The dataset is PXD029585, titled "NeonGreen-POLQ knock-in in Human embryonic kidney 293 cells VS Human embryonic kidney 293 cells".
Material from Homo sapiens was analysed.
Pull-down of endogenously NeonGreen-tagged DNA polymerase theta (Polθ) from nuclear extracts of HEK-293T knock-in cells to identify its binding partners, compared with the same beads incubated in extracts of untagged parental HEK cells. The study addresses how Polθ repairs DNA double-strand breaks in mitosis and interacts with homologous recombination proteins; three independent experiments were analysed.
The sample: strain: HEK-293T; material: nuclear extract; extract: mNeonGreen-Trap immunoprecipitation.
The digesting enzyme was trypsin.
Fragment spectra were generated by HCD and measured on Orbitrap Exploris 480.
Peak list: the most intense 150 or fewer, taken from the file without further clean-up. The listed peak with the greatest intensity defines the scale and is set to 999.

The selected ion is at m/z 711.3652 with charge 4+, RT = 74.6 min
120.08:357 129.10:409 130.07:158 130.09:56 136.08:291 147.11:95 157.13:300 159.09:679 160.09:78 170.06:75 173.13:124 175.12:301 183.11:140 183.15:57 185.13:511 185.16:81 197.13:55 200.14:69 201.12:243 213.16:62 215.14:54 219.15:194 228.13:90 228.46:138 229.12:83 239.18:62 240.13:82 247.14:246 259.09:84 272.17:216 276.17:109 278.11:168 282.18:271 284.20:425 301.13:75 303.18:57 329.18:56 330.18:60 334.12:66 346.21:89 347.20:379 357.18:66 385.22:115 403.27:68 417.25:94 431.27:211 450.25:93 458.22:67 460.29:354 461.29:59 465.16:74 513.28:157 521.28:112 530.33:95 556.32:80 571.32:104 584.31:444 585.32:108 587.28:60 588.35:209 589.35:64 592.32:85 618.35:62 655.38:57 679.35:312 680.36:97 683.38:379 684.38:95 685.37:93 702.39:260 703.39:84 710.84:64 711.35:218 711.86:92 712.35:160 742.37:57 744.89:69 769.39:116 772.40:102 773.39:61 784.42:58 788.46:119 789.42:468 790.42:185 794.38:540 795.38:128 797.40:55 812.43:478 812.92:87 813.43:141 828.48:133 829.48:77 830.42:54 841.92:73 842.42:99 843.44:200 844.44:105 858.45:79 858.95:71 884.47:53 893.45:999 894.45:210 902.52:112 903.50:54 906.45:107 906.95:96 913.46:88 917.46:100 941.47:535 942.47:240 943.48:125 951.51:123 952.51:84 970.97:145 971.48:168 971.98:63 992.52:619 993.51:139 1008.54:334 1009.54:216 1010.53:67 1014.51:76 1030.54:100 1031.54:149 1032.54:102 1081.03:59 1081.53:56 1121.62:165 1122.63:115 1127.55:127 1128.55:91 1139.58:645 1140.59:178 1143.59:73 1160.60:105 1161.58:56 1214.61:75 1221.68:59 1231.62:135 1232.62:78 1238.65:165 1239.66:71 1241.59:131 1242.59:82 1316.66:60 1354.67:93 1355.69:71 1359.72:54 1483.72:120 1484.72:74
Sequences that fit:
1) RIDQAVEEWNIEKAEELSNQLATR (99%)
Modified residues: none; Theoretical neutral mass: 2841.4257 Da; Precursor mass error: +2.1 ppm; Share of listed intensity explained: 38%; Bonds covered: 21 of 23; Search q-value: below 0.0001; Protein match: Protein FAM204A (FAM204A, Q9H8W3); Location: 157-180; Measured neutral mass: 2841.432 Da; Order not fixed by the main ion series: R1-D3
Matched peaks:
159.09  immonium W
160.09  immonium W isotope
175.12  y1
276.17  y2
329.18  EKA internal
330.18  y3-NH3
347.20  y3
357.18  IDQ internal
385.22  b3
458.22  EKAE internal
460.29  y4
461.29  y4 isotope
513.28  b4
556.32  a5
571.32  y5-NH3
584.31  b5
585.32  b5 isotope
588.35  y5
683.38  b6
684.38  b6 isotope
685.37  y6-NH3
702.39  y6
703.39  y6 isotope
744.89  y13^2
772.40  y7-NH3
789.42  y7
790.42  y7 isotope
797.40  b13-H2O^2
812.43  b7
813.43  b7 isotope
841.92  b14^2
842.42  b14^2 isotope
858.45  y15^2
858.95  y15^2 isotope
906.45  b15^2
906.95  b15^2 isotope
941.47  b8
942.47  b8 isotope
970.97  b16^2
971.48  b16^2 isotope
971.98  b16^2 2nd isotope
1014.51  y9-NH3
1031.54  y9
1032.54  y9 isotope
1127.55  b9
1128.55  b9 isotope
1160.60  y10
1214.61  y11-NH3
1231.62  y11
1232.62  y11 isotope
1241.59  b10
1242.59  b10 isotope
1354.67  b11
1359.72  y12
1483.72  b12
1484.72  b12 isotope
Apparently also in the isolation window: AIVFVVDSAAFQR/2 at m/z 711.89, with b2 185.13, b3 284.20, y2 303.18, b4 431.27, y3 450.25, y4 521.28, b5 530.33, y5 592.32, y6 679.35, y7 794.38, y8 893.45, y9 992.52, y10 1139.58, y11 1238.65